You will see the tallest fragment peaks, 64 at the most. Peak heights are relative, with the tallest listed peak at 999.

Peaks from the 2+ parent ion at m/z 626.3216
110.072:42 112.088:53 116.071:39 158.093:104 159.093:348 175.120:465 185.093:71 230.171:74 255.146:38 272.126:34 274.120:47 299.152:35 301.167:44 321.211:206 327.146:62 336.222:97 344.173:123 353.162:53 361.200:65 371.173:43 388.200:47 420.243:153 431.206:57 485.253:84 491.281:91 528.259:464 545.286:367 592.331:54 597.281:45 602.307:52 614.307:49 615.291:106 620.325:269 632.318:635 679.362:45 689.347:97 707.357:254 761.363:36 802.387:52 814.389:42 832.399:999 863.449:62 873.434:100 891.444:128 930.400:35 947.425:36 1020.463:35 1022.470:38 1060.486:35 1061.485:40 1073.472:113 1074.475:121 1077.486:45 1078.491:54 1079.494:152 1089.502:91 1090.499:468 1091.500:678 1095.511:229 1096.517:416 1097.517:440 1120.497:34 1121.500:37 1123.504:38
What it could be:
  [+304.2071]-DAESPSWR (confidence 99%)
Mods: a TMTpro tag on the N-terminus
Formula: C48[13C]7H83N13[15N]2O18
Monoisotopic mass: 1250.6216 Da
Precursor mass error: +5.6 ppm
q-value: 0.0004
From protein: Unconventional myosin-Ic (Myo1c, Q9WTI7)
Location: 405-412
Species: Mus musculus
Measured neutral mass: 1250.629 Da
Residues the ladder does not order: P5-S6
Peak identities:
* 832.399 = y7+
* 632.318 = y5+
* 175.120 = y1+
* 528.259 = y4-NH3+
* 545.286 = y4+
* 159.093 = immonium W
* 620.325 = b3+
* 707.357 = b4+
* 420.243 = b1+
* 891.444 = b6+
* 344.173 = y2-NH3+
* 615.291 = y5-NH3+
* 158.093 = y1-NH3+
* 873.434 = b6-H2O+
* 689.347 = b4-H2O+
* 491.281 = b2+
* 185.093 = internal SP
* 361.200 = y2+
* 863.449 = a6+
* 431.206 = y3-NH3+
* 592.331 = a3+
* 112.088 = immonium R-NH3
* 353.162 = internal PSW-H2O
* 614.307 = y5-H2O+
* 274.120 = internal SW
* 679.362 = a4+
* 371.173 = internal PSW
* 814.389 = y7-H2O+
* 761.363 = y6+
* 272.126 = internal SPS

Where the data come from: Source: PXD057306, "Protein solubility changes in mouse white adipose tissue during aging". Sample species: Mus musculus. The digestion used trypsin. Instrument: Q Exactive HF (fragmentation by HCD).